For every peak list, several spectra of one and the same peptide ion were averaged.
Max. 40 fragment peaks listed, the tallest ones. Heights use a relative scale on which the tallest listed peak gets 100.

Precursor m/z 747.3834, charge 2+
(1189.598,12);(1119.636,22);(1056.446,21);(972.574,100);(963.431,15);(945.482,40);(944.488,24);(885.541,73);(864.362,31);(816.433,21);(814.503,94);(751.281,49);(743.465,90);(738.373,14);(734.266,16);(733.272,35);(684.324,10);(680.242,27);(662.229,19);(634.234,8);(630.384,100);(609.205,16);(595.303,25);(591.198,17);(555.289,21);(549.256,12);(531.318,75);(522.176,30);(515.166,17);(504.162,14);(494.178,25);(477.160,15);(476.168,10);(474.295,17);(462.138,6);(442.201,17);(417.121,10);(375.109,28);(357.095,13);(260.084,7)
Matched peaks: 474.295 (y4), 531.318 (y5 +G), 630.384 (y6 +V), 743.465 (y7 +I), 814.503 (y8 +A), 885.541 (y9 +A), 972.574 (y10 +S), 1119.636 (y11 +F), 260.084 (b3 +DGS), 375.109 (b4 +D), 522.176 (b5 +F), 609.205 (b6 +S), 680.242 (b7 +A), 751.281 (b8 +A), 864.362 (b9 +I), 963.431 (b10 +V), 357.095 (b4-H2O), 504.162 (b5-H2O), 591.198 (b6-H2O), 662.229 (b7-H2O), 733.272 (b8-H2O), 494.178 (a5), 738.373 (p-H2O++), 734.266 (b8-H2O iso1)
Top hit: DGSDFSAAIVGSLVR
P(correct): 99%
Alternative assignments: n/a
Elemental formula: C64H104N18O23; Share of listed intensity explained: 78%; Cleavages seen: 9 of 14; Species: Zea mays; Stretches of unproven order: D1-S3, S12-R15

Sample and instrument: Source species: Zea mays. MS/MS fragmentation: CID.